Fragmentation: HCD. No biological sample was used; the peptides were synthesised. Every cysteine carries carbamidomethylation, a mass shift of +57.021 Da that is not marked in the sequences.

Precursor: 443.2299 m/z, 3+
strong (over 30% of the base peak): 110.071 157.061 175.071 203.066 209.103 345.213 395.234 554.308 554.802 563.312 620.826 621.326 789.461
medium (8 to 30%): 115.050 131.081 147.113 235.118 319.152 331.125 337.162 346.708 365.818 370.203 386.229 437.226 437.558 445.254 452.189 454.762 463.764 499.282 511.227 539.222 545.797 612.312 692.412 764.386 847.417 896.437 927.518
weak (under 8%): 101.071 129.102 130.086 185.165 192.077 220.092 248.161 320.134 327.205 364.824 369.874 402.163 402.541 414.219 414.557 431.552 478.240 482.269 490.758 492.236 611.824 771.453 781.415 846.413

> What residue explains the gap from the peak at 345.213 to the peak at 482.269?
The difference is 137.056, which corresponds to histidine (H), residue mass 137.059.

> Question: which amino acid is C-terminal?
Lysine, symbol K.

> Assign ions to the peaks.
147.113 (y1), 248.161 (y2), 345.213 (y3), 482.269 (y4), 692.412 (y6), 346.708 (y6++), 789.461 (y7), 395.234 (y7++), 463.764 (y8++), 499.282 (y9++), 563.312 (y10++), 620.826 (y11++), 414.219 (y11+++), 203.066 (b2), 331.125 (b3), 402.163 (b4), 539.222 (b5), 846.413 (b8), 492.236 (b9++), 129.102 (y1-H2O), 130.086 (y1-NH3), 327.205 (y3-H2O), 771.453 (y7-H2O), 386.229 (y7-H2O++), 454.762 (y8-H2O++), 554.308 (y10-H2O++), 554.802 (y10-NH3++), 611.824 (y11-H2O++), 612.312 (y11-NH3++), 175.071 (a2), 511.227 (a5), 437.226 (p-H2O+++), 437.558 (p-NH3+++), 209.103 (int AH), 235.118 (int HP), 337.162 (int QAH), 445.254 (int HPPI), 452.189 (int DQAH), 101.071 (imm. Q), 110.071 (imm. H), 414.557 (y11+++ isotope), 621.326 (y11++ isotope)

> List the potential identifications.
1. SDQAHPPIHPTK [0.99]